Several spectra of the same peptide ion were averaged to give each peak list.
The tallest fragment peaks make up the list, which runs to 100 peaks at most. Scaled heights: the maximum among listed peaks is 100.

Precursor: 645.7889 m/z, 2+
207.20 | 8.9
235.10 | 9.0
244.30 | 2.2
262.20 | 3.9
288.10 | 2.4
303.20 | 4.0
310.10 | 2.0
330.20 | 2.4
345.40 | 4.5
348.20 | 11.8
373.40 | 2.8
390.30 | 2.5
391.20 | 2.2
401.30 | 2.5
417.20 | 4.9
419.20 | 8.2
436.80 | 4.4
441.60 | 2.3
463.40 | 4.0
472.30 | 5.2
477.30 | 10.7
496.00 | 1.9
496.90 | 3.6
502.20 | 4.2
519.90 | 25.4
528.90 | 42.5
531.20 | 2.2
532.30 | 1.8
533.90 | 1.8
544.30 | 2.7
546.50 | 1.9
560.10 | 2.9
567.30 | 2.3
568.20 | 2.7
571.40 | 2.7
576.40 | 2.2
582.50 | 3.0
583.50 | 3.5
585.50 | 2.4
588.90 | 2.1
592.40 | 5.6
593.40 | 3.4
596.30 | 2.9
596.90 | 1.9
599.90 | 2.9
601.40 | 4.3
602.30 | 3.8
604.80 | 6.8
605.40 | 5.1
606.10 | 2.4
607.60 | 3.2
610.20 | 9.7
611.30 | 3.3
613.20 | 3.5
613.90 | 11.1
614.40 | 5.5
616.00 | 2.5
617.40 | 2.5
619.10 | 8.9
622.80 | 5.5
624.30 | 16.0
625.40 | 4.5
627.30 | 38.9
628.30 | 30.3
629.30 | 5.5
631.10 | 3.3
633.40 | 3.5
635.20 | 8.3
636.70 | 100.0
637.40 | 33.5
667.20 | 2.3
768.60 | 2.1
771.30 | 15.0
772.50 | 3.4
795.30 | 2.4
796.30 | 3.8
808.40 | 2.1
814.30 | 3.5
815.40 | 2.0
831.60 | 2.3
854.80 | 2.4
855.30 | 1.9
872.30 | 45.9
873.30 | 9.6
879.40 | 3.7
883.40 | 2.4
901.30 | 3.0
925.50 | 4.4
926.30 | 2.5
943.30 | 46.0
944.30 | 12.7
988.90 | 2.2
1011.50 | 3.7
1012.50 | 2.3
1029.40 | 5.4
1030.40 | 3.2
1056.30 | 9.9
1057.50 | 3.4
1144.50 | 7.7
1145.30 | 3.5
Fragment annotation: 262.20 y2; 390.30 y3; 477.30 y4; 624.30 y5; 771.30 y6; 872.30 y7; 943.30 y8; 1056.30 y9; 528.90 y9^2; 235.10 b2; 348.20 b3; 419.20 b4; 814.30 b7; 901.30 b8; 1029.40 b9; 1144.50 b10; 855.30 y7-17; 519.90 y9-18^2; 330.20 b3-18; 401.30 b4-18; 502.20 b5-18; 796.30 b7-18; 883.40 b8-18; 1011.50 b9-18; 207.20 a2; 636.70 p-18^2; 625.40 y5 iso1; 815.40 b7 iso1; 873.30 y7 iso1; 944.30 y8 iso1; 1030.40 b9 iso1; 1057.50 y9 iso1; 1145.30 b10 iso1
Peptide candidates: {"SFLATM[Oxidation]M[Oxidation]SQDK": "99%"}
Chemical formula: C53H87N13O20S2 | Monoisotopic mass: 1289.5632 Da | Intensity explained: 57% | Bonds covered: 9 of 10 | Source protein: SWI/SNF and RSC complexes subunit ssr3 (ssr3, Q9P7S3) | Organism: Schizosaccharomyces pombe

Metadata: The material is from Schizosaccharomyces pombe. Fragmented by CID. Fragment m/z values are accurate only to about 0.5.